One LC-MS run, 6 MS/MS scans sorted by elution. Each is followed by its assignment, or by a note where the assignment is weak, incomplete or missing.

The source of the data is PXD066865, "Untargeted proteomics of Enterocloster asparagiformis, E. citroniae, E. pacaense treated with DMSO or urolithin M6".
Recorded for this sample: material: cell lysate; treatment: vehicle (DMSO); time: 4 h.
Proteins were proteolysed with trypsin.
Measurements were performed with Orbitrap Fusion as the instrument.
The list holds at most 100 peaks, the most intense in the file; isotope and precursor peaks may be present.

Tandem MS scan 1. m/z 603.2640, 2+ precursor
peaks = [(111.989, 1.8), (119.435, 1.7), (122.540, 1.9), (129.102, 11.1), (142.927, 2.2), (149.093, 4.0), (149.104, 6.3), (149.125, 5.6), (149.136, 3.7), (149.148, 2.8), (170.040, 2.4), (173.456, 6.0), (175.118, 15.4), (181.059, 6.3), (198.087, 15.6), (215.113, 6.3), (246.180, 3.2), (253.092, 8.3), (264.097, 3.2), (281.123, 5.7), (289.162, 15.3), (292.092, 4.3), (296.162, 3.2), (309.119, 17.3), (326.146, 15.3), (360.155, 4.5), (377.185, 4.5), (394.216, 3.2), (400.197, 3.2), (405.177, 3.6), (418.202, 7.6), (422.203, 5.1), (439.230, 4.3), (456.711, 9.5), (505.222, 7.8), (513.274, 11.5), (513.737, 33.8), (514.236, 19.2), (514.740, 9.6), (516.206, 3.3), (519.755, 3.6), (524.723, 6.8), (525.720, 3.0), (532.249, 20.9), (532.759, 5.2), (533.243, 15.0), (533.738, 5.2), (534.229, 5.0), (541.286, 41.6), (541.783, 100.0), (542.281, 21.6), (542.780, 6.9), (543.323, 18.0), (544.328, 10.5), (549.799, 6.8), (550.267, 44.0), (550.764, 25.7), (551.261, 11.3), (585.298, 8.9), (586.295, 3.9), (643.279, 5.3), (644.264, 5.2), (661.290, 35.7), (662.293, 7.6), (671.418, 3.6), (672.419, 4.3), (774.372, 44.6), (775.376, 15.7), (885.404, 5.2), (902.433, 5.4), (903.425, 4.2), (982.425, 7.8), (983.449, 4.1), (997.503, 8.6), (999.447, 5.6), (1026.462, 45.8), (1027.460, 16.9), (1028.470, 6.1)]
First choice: none found

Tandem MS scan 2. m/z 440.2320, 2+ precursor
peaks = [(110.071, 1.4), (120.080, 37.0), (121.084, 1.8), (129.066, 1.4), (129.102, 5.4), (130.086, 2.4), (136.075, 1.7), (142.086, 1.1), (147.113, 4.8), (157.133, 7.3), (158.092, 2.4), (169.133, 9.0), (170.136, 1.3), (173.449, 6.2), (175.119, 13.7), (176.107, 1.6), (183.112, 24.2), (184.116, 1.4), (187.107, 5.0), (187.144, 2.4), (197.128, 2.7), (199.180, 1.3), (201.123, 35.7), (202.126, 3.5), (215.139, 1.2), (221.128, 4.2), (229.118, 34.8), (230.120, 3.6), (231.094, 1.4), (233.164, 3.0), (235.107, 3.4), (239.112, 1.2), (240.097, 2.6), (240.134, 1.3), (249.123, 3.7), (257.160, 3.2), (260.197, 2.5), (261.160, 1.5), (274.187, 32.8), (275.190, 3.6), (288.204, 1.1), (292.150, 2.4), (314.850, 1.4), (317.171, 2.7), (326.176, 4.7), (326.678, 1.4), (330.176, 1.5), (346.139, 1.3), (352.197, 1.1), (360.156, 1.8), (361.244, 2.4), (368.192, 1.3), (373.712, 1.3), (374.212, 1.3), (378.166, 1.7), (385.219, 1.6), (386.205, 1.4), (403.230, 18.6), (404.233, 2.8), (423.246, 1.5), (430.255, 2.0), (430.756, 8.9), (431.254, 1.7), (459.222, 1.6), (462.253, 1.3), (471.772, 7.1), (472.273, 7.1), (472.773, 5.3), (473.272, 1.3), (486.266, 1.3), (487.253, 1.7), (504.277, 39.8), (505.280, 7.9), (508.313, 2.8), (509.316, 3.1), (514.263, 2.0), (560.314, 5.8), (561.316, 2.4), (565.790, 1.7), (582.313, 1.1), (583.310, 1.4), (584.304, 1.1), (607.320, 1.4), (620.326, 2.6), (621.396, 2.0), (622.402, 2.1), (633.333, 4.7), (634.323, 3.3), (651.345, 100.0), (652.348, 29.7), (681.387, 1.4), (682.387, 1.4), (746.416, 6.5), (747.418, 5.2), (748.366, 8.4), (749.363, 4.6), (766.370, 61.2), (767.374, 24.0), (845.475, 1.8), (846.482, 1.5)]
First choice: no confident match

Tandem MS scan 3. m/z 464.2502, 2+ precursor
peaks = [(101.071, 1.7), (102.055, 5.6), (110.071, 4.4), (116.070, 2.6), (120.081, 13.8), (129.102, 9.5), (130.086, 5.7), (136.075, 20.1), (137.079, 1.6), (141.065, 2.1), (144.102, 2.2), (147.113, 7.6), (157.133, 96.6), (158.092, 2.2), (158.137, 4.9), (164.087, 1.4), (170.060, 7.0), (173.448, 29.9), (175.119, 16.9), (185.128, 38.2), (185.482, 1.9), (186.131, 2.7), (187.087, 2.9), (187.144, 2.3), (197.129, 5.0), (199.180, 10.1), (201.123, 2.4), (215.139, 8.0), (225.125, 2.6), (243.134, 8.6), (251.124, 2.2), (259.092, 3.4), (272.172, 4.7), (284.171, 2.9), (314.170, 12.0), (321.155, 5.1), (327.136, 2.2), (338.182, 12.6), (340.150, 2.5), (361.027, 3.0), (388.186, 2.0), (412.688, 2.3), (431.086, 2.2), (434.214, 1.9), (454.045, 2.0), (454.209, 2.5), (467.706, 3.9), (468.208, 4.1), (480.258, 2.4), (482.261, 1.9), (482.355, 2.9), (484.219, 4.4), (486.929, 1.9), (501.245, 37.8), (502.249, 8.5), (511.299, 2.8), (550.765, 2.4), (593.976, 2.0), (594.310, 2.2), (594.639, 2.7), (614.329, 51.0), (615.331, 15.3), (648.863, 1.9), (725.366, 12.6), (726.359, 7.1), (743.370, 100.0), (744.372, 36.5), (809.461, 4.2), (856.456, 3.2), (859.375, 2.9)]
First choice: ALELYYR 98%
Elemental formula: C44H66N10O12
Bonds covered: 6 of 6
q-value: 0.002
Species: Enterocloster citroniae
Marked peaks: y1 at 175.119; y2 at 338.182; y3 at 501.245; y4 at 614.329; y5 at 743.370; y6 at 856.456; b2 at 185.128; b3 at 314.170; y1-NH3 at 158.092; y2-NH3 at 321.155; y3-NH3 at 484.219; y5-H2O at 725.366; a2 at 157.133; internal LE-CO at 215.139; internal LE-H2O at 225.125; internal LE at 243.134; internal YY at 327.136; immonium E at 102.055; immonium Y at 136.075; immonium Y 13C at 137.079; a2 13C at 158.137; b2 13C at 186.131; y3 13C at 502.249; y4 13C at 615.331; y5 13C at 744.372

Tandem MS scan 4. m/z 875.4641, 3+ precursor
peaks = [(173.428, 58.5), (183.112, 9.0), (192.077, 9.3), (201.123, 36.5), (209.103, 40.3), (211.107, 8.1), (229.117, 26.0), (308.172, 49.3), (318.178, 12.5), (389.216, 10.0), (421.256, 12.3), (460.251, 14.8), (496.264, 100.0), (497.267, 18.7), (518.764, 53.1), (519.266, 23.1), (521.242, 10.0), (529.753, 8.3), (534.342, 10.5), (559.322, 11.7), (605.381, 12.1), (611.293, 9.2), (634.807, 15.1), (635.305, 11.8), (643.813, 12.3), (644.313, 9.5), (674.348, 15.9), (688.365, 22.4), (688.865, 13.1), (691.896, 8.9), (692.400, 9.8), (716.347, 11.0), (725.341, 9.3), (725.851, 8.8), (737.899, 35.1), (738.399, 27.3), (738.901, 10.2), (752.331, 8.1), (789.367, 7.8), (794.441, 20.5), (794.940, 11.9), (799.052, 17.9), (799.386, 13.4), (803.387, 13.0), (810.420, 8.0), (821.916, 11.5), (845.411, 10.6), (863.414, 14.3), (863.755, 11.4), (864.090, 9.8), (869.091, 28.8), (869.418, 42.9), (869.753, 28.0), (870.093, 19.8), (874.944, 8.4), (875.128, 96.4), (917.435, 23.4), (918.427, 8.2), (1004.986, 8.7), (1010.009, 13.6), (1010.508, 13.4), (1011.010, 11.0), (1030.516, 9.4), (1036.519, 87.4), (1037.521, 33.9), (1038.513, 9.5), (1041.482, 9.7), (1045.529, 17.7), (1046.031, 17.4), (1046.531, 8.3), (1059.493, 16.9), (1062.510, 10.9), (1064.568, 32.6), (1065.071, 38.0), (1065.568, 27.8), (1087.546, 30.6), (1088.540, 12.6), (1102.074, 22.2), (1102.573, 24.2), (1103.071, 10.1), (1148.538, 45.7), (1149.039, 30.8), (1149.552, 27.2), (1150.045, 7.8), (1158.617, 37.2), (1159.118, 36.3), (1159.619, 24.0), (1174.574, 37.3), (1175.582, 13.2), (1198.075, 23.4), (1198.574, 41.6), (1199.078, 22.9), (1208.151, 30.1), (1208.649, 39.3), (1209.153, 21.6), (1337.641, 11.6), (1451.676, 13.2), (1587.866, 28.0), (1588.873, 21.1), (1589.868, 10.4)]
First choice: no confident match
Several fragments fit a peptide of similar m/z: EVVGDDHIGHINYSGLNEDVAAGNK, charge 3, m/z 875.08; its peaks: b2 at 229.117; y3 at 318.178; y4 at 389.216; y5 at 460.251; y6 at 559.322; y7 at 674.348; y8 at 803.387; y9 at 917.435; y10 at 1030.516; y12 at 1174.574; y13 at 1337.641; y14 at 1451.676

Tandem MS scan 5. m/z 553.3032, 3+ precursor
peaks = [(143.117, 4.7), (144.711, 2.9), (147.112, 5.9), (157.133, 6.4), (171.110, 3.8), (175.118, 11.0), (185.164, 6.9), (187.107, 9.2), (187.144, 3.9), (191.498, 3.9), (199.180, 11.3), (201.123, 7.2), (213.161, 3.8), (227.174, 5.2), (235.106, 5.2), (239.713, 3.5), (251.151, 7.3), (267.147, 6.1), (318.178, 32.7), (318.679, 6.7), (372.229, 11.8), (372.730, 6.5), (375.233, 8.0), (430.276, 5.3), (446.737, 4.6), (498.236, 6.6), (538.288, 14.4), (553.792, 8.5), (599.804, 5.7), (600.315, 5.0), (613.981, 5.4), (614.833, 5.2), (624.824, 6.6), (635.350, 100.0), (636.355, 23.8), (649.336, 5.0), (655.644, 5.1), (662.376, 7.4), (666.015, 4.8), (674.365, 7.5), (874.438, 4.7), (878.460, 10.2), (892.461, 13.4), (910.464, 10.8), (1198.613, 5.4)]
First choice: FFKDLGTTLPYSLR 90%
Elemental formula: C79H120N18O21
Bonds covered: 5 of 13
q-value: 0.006
Species: Enterocloster citroniae
Marked peaks: y1 at 175.118; y3 at 375.233; y4 at 538.288; y5 at 635.350; y5++ at 318.178; b8 at 910.464; b8-H2O at 892.461; b8-H2O++ at 446.737; a2 at 267.147; internal LG-CO at 143.117; internal LG at 171.110; internal SL at 201.123; y5++ 13C at 318.679; y5 13C at 636.355

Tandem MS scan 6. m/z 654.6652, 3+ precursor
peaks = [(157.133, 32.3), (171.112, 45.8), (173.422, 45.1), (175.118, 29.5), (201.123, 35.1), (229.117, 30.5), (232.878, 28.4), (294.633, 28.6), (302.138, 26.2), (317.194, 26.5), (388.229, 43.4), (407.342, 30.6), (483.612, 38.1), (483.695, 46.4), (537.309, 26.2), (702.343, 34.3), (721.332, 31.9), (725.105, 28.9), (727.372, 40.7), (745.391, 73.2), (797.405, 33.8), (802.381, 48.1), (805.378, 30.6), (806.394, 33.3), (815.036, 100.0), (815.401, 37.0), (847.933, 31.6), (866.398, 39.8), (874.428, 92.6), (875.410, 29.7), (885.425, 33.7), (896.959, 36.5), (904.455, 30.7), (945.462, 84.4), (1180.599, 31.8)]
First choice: VYGDDIAAVIAEDEIAAAR 90%
Elemental formula: C85H136N22O31
Bonds covered: 8 of 18
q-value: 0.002
Marked peaks: y1 at 175.118; y3 at 317.194; y4 at 388.229; y7 at 745.391; y8 at 874.428; y9 at 945.462; b8 at 805.378; b9 at 904.455; y7-H2O at 727.372